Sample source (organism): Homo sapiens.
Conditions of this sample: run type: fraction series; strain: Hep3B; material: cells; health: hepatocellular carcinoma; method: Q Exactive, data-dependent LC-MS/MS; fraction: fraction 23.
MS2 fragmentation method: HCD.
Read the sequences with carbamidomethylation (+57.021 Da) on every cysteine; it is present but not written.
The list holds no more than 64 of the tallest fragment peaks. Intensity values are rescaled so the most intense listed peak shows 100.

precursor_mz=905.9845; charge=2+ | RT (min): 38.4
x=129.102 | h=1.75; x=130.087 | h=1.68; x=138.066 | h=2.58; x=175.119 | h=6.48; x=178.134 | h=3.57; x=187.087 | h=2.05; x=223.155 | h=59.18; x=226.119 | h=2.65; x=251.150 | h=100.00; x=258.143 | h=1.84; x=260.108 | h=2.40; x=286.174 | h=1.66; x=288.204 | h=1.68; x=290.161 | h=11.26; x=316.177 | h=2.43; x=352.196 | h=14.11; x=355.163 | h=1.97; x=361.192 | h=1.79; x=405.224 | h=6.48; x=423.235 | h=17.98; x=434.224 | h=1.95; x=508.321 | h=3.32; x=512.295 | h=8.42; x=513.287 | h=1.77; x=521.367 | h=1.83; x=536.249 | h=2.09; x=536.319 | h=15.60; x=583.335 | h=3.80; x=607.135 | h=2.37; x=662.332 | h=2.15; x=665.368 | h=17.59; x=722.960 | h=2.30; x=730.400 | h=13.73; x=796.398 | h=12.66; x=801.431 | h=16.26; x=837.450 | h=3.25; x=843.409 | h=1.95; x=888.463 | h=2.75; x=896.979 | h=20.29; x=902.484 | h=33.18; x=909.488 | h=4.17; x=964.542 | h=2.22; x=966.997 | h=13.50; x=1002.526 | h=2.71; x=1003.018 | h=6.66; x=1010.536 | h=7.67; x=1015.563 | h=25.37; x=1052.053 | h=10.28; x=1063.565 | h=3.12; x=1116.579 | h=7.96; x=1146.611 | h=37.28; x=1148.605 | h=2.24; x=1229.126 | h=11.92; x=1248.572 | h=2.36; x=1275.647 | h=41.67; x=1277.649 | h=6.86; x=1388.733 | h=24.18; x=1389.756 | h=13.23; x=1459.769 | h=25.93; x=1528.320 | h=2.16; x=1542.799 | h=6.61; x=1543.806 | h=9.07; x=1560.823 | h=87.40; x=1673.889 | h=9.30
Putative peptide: HLTALEMLTAFASHIR
Confidence in the match: 99%
Modified residues: none
Elemental formula: C81H131N23O22S
Theoretical neutral mass: 1809.9560 Da
Precursor mass error: -0.8 ppm
Cleavages seen: 14 of 15
Organism: Homo sapiens
Neutral mass: 1809.954 Da
Residues the ladder does not order: S13-H14
Labelled peaks: y1 at 175.12, a2 at 223.16, b2 at 251.15, LTA internal at 286.17, y2 at 288.20, b3 at 352.20, b4-18 at 405.22, b4 at 423.24, a5 at 508.32, y4 at 512.30, b5 at 536.32, y5 at 583.34, b6 at 665.37, y6 at 730.40, b7 at 796.40, y7 at 801.43, y15^2 at 837.45, p-18^2 at 896.98, y8 at 902.48, b8 at 909.49, b9 at 1010.54, y9 at 1015.56, b10-18 at 1063.57, y10 at 1146.61, y11 at 1275.65, y12 at 1388.73, y13 at 1459.77, y14-18 at 1542.80, y14-17 at 1543.81, y14 at 1560.82, y15 at 1673.89